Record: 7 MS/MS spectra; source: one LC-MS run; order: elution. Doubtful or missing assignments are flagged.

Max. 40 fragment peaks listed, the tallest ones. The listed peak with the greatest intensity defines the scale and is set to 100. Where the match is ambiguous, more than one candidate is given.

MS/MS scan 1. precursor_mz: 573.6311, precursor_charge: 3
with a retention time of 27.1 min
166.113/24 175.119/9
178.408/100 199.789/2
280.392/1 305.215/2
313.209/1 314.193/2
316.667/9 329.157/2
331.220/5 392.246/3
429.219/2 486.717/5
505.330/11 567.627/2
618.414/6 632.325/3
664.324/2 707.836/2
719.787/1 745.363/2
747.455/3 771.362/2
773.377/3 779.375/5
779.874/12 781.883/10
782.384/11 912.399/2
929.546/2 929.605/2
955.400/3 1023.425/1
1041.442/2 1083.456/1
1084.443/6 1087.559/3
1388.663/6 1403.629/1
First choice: [+304.2071]-SLIEEGGD[-18.0106]WDRR (tentative); alternatively [+304.2071]-SLIEE[-18.0106]GGDWDRR (doubtful)
Too few site-determining ions to place the modification firmly.
Ion assignments for the leading candidate: 166.113 is y(2)^2+, 505.330 is b(2), 316.667 is y(4)^2+, 175.119 is y(1), 618.414 is b(3), 1084.443 is y(9)-NH3, 1388.663 is b(10), 486.717 is y(8)^2+, 331.220 is y(2), 1087.559 is b(8), 392.246 is b(1), 955.400 is y(8)-NH3, 747.455 is b(4), 632.325 is y(4), 314.193 is y(2)-NH3, 567.627 is parent-H2O^3+, 664.324 is y(11)^2+, 429.219 is y(3)-NH3, 305.215 is intact tag, 313.209 is y(2)-H2O, 1083.456 is y(9)-H2O

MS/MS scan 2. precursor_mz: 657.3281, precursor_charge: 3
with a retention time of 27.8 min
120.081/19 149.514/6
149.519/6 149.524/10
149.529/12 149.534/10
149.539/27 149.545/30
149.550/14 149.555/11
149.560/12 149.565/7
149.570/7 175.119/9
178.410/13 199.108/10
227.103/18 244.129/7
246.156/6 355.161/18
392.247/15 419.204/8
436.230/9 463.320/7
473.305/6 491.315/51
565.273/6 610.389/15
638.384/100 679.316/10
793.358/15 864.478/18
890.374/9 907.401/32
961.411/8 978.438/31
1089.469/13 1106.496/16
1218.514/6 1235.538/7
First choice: [+304.2071]-SVFPEQANNNEW[+3.9949]AR (fairly confident)
Ion assignments: 638.384 is b(3), 491.315 is b(2), 907.401 is y(7), 978.438 is y(8), 120.081 is immonium F, 355.161 is internal PEQ, 227.103 is internal PE, 864.478 is b(5), 1106.496 is y(9), 392.247 is b(1), 610.389 is a(3), 793.358 is y(6), 1089.469 is y(9)-NH3, 199.108 is internal PE-CO, 679.316 is y(5), 436.230 is y(3), 890.374 is y(7)-NH3, 175.119 is y(1), 961.411 is y(8)-NH3, 419.204 is y(3)-NH3, 1235.538 is y(10), 463.320 is a(2), 246.156 is y(2), 565.273 is y(4), 473.305 is b(2)-H2O, 1218.514 is y(10)-NH3

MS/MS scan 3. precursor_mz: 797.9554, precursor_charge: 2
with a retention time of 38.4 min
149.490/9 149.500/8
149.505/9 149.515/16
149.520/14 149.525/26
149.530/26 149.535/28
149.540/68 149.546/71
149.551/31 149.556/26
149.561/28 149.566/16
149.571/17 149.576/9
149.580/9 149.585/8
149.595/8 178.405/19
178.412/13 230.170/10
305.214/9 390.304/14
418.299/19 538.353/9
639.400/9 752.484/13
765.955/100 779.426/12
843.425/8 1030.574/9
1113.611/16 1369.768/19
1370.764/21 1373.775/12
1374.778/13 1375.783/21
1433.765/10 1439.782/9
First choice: [+304.2071]-IM[+15.9949]YDLTSK[+304.2071] (fairly confident)
Ion assignments: 765.955 is parent-CH4SO^2+, 418.299 is b(1), 1113.611 is y(7)-CH4SO, 390.304 is a(1), 752.484 is y(4), 779.426 is b(4)-CH4SO, 305.214 is intact tag, 538.353 is y(2), 639.400 is y(3), 1030.574 is y(6), 843.425 is b(4)

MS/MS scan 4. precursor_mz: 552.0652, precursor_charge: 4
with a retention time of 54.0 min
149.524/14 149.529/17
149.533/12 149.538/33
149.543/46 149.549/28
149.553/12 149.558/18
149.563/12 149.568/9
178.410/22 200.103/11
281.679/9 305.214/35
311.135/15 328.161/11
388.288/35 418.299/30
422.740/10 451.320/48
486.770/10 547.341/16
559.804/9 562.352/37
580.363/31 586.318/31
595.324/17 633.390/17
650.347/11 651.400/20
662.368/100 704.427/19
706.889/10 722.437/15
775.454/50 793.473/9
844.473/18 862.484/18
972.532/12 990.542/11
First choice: unknown

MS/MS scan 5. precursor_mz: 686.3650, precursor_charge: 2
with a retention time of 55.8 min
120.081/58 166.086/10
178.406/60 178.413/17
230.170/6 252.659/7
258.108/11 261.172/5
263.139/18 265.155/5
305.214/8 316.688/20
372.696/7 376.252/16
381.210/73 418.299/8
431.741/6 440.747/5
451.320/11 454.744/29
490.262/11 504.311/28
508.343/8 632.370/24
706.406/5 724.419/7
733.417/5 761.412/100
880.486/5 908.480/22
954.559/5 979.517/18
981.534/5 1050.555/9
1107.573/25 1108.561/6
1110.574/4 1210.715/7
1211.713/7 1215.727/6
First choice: [+304.2071]-AQQEFAAGVF (confident)
Ion assignments: 761.412 is b(4), 120.081 is immonium F, 504.311 is b(2), 1107.573 is b(8), 632.370 is b(3), 908.480 is b(5), 979.517 is b(6), 376.252 is b(1), 258.108 is internal QE, 166.086 is y(1), 1050.555 is b(7), 305.214 is intact tag, 733.417 is a(4), 265.155 is y(2), 880.486 is a(5)

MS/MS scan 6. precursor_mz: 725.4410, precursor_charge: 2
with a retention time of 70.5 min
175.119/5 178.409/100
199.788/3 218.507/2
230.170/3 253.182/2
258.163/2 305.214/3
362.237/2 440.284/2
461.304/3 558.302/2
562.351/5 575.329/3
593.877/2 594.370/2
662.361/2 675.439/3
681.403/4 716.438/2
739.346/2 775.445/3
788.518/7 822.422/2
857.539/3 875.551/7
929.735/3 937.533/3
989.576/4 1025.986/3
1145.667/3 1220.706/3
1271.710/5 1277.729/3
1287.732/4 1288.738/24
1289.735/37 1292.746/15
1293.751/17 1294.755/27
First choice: [+304.2071]-GVTLISPFVGR (confident)
Ion assignments: 875.551 is b(6), 788.518 is b(5), 562.351 is b(3), 175.119 is y(1), 989.576 is y(9), 857.539 is b(6)-H2O, 675.439 is b(4), 775.445 is y(7), 461.304 is b(2), 575.329 is y(5), 305.214 is intact tag, 662.361 is y(6), 558.302 is y(5)-NH3, 716.438 is parent-H2O^2+, 362.237 is b(1)

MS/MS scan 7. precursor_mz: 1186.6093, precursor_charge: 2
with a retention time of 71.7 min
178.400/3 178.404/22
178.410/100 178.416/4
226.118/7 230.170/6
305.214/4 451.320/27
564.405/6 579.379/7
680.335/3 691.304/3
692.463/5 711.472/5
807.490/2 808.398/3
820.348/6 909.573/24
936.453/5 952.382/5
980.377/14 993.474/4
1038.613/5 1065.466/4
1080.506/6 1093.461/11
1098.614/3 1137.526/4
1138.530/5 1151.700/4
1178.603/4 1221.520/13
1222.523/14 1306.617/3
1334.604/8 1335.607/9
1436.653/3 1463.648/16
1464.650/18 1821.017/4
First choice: [+304.2071]-D[-18.0106]C[+57.0215]EEC[+57.0215]IQLEPTFIK[+304.2071] (tentative); alternatively [+304.2071]-DC[+57.0215]E[-18.0106]EC[+57.0215]IQLEPTFIK[+304.2071] (doubtful)
Too few site-determining ions to place the modification firmly.
Ion assignments for the leading candidate: 451.320 is y(1), 909.573 is y(5), 1464.650 is b(9) isotope, 1463.648 is b(9), 980.377 is b(5), 1222.523 is b(7) isotope, 1221.520 is b(7), 1093.461 is b(6), 1335.607 is b(8) isotope, 1334.604 is b(8), 564.405 is y(2), 820.348 is b(4), 711.472 is y(3), 1038.613 is y(6), 952.382 is a(5), 1065.466 is a(6), 1151.700 is y(7), 305.214 is intact tag, 691.304 is b(3), 1306.617 is a(8)

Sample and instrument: Species of origin: Homo sapiens. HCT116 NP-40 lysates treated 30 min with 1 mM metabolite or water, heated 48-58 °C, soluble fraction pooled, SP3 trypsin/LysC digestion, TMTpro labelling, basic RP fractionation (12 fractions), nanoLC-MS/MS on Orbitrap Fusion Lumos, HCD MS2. Protein digestion was performed with trypsin. Recorded with HCD fragmentation (instrument: Orbitrap Fusion Lumos).